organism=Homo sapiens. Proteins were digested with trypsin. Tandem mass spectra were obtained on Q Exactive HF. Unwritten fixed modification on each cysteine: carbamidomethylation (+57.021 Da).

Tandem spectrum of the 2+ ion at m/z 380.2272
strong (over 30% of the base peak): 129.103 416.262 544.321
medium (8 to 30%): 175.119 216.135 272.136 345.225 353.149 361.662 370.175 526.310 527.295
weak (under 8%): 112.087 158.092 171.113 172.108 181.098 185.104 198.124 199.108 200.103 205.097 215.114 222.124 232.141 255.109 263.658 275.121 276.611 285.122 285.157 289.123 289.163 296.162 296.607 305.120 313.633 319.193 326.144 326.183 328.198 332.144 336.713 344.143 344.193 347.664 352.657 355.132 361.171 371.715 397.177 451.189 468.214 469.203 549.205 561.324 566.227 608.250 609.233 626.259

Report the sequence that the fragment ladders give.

Taking the precursor at m/z 380.2272 with its charge of 2+, we get a neutral mass of 758.440 Da.

Reading the y ions from the C-terminus, with water plus a proton (19.018) as the start:
y1 175.119: +156.101 = R
y2 232.141: +57.022 = G
y3 345.225: +113.084 = L/I
y4 416.262: +71.037 = A
y5 544.321: +128.059 = Q
Spacing between the final y ion and MH+: 215.13 = a mass that would fit K + S

b ions read from the N-terminal end; the starting point is a proton (1.007):
b2 216.135: +215.128 = a mass that would fit K + S
b3 344.193: +128.058 = Q

Result: (215.128 Da)QALGR, incomplete where a mass is shown. L is written for L/I.

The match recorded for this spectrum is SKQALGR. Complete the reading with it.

SK weighs 215.127, for the gap of 215.128.
The whole peptide comes to 758.440 Da, against 758.440 measured.

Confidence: 0.99
Explained peaks: 175.119 (y1 +R), 232.141 (y2 +G), 345.225 (y3 +L), 416.262 (y4 +A), 544.321 (y5 +Q), 336.713 (y6 2+ +K), 216.135 (b2 +SK), 344.193 (b3 +Q), 158.092 (y1-NH3), 215.114 (y2-NH3), 328.198 (y3-NH3), 527.295 (y5-NH3), 198.124 (b2-H2O), 199.108 (b2-NH3), 326.183 (b3-H2O), 371.715 (precursor-NH3 2+), 171.113 (int. LG), 172.108 (int. QA-CO), 200.103 (int. QA), 112.087 (Imm-R-NH3)